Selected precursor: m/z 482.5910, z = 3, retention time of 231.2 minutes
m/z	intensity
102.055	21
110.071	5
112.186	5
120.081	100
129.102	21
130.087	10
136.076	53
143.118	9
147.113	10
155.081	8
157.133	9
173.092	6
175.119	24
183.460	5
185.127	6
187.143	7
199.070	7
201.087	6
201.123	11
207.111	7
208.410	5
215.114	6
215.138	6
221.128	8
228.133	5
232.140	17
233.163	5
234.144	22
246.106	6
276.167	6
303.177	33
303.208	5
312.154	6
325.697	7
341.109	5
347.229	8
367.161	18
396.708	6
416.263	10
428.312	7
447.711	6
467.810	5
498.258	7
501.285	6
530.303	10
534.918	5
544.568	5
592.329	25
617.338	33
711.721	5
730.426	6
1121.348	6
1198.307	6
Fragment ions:
617.338,y6
303.177,y3
175.119,y1
102.055,a1
232.140,y2
530.303,y5
416.263,y4
498.258,b5-H2O
201.087,b2
173.092,a2
215.114,y2-NH3
730.426,y7
Candidates, best first:
1) EATTLAEISNLAGR (99%)
Mods: none | Elemental formula: C60H104N18O23 | Theoretical neutral mass: 1444.7522 Da | Intensity explained: 28% | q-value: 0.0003 | Order not shown by the fragments: E1-A2, T3-E7

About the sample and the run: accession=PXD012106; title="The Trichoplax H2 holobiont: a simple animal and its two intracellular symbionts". Sampled organism(s): Trichoplax sp. H2. Sample details: material: whole animals. The sample was digested using trypsin. Acquired on Q Exactive with HCD.